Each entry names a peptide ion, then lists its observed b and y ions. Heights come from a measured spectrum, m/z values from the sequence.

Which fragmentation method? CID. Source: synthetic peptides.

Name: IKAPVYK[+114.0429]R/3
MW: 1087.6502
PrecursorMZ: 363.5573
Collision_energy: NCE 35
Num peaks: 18
175.119 8 y1
209.132 4 y2 2+
242.186 13 b2
255.176 13 b5 2+
290.664 46 y3 2+
313.223 2 b3
336.708 8 b6 2+
340.198 3 y4 2+
388.724 8 y5 2+
410.276 5 b4
417.257 33 y2
424.243 43 y6 2+
457.777 10 b7 2+
488.290 100 y7 2+
509.345 14 b5
580.320 38 y3
672.408 2 b6
679.389 2 y4

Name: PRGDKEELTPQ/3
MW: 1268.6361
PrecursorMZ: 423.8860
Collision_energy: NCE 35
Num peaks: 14
147.076 16 y1
244.129 31 y2
277.656 1 b5 2+
311.183 1 b3
342.177 3 b6 2+
345.177 6 y3
406.698 10 b7 2+
463.241 18 b8 2+
480.238 3 y8 2+
513.764 100 b9 2+
554.305 6 b5
562.291 29 b10 2+
586.799 2 y10 2+
587.304 13 y5

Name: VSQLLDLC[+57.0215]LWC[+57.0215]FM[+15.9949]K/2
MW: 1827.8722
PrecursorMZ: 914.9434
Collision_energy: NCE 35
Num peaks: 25
294.148 4 y2
315.166 3 b3
428.250 8 b4
441.217 21 y3
541.334 14 b5
601.247 100 y4
656.361 14 b6
701.322 2 y10 2+
757.864 3 y11 2+
769.445 27 b7
787.327 78 y5
821.893 19 y12 2+
865.409 8 y13 2+
900.411 31 y6
929.476 9 b8
1042.560 36 b9
1060.441 85 y7
1173.525 35 y8
1228.639 58 b10
1288.552 75 y9
1388.670 18 b11
1401.636 30 y10
1514.720 9 y11
1535.739 5 b12
1682.774 11 b13

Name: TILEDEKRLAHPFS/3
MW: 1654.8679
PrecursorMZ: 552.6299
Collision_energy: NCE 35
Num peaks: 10
215.139 4 b2
350.171 6 y3
478.277 3 y8 2+
487.230 1 y4
600.312 3 y10 2+
653.859 34 b11 2+
664.833 6 y11 2+
721.375 100 y12 2+
775.920 4 b13 2+
777.917 2 y13 2+

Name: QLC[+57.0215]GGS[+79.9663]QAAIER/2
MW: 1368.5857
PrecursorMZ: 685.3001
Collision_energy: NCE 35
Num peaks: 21
242.150 10 b2
304.162 94 y2
344.193 2 y6 2+
402.181 9 b3
417.246 100 y3
427.692 3 y7 2+
459.202 3 b4
484.714 4 y9 2+
488.283 62 y4
516.224 13 b5
559.320 36 y5
564.729 93 y10 2+
621.271 26 y11 2+
811.280 1 b7
854.377 15 y7
882.318 3 b8
911.398 13 y8
953.355 3 b9
968.420 63 y9
1066.439 4 b10
1128.450 12 y10

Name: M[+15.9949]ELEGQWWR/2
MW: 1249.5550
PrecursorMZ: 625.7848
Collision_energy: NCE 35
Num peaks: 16
277.085 25 b2
361.198 30 y2
390.169 51 b3
487.746 5 y7 2+
519.212 36 b4
547.278 41 y3
552.267 2 y8 2+
576.233 8 b5
675.336 13 y4
704.292 13 b6
732.358 94 y5
861.400 100 y6
890.371 16 b7
974.484 63 y7
1076.451 13 b8
1103.527 4 y8

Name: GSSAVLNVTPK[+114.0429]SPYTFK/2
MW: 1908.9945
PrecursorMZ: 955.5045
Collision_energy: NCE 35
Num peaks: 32
294.181 1 y2
395.229 5 y3
402.198 4 b5
515.282 4 b6
541.287 3 y8 2+
558.292 1 y4
584.820 3 b11 2+
591.811 1 y9 2+
629.325 2 b7
655.345 22 y5
676.862 2 b13 2+
698.367 2 y11 2+
728.394 12 b8
742.377 24 y6
754.909 5 y12 2+
804.443 2 y13 2+
829.441 18 b9
839.962 1 y14 2+
882.452 2 b16 2+
883.478 4 y15 2+
926.994 1 y16 2+
984.515 3 y7
1081.568 100 y8
1168.632 8 b11
1182.615 86 y9
1255.664 7 b12
1281.684 19 y10
1395.727 27 y11
1508.811 13 y12
1515.780 3 b14
1607.879 1 y13
1616.828 2 b15

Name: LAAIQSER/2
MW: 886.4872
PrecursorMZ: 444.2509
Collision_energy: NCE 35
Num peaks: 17
175.119 2 y1
185.128 39 b2
256.166 23 b3
260.130 2 y4 2+
304.162 4 y2
316.672 2 y5 2+
352.190 12 y6 2+
369.250 22 b4
387.709 3 y7 2+
391.194 25 y3
497.308 9 b5
519.252 68 y4
584.340 2 b6
632.336 30 y5
703.373 100 y6
713.383 2 b7
774.410 9 y7